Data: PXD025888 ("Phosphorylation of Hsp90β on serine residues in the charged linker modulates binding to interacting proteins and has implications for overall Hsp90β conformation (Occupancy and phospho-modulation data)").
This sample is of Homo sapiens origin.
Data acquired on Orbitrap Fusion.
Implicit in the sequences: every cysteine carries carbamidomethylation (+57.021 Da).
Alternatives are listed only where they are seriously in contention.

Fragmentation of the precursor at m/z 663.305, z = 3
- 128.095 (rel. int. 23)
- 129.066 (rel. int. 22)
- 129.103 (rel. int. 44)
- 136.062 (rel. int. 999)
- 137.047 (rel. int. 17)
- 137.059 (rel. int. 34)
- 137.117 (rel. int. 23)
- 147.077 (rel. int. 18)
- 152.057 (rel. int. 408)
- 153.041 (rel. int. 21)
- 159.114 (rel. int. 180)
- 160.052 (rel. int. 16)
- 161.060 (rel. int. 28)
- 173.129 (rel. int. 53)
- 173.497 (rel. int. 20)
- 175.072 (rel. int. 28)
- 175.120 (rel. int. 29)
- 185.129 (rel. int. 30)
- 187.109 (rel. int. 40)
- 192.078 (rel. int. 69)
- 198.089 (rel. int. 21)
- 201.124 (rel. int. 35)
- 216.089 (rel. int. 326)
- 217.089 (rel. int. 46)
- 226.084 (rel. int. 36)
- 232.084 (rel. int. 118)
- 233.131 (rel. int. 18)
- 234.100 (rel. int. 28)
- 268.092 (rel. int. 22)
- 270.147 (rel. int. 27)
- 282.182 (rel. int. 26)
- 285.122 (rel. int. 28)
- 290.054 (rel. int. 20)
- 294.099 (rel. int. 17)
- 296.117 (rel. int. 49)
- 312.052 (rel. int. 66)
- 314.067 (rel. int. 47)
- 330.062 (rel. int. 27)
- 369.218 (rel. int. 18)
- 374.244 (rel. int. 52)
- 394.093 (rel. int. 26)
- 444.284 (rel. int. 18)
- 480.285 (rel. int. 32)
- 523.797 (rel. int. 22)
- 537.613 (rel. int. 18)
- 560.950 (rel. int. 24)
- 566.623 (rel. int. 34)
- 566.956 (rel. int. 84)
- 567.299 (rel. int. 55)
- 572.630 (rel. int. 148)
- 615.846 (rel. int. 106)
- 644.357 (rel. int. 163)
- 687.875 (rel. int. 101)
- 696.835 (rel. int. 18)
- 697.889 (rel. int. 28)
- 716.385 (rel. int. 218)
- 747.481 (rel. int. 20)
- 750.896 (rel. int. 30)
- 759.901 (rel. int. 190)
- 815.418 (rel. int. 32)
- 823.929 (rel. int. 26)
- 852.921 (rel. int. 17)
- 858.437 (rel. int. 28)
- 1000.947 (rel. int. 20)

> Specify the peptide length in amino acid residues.
It has 19 residues.

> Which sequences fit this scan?
SSS(+79.97)QSGSGPSSPDSVLR(+10.01)PR(+10.01) (0.85); else S(+79.97)SSQSGSGPSSPDSVLR(+10.01)PR(+10.01) (0.05)

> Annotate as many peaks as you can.
147.077 → a2
175.072 → b2
185.129 → y1
282.182 → y2
374.244 → y6^2
480.285 → y8^2
523.797 → y9^2
615.846 → y11^2
644.357 → y12^2
687.875 → y13^2
716.385 → y14^2
747.481 → y6
750.896 → y15-18^2
759.901 → y15^2
815.418 → y16-17^2
823.929 → y16^2
858.437 → y17-98^2

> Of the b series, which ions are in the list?
b2.

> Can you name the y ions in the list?
y1, y2, y6, y8, y9, y11, y12, y13, y14, y15 and y16.

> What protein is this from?
Leucine-rich repeat and calponin homology domain-containing protein 4 (LRCH4, O75427), residues 511 to 529.

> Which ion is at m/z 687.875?
m/z 687.875 represents y13^2, namely the last 13 residues (SGPSSPDSVLRPR), charge 2+.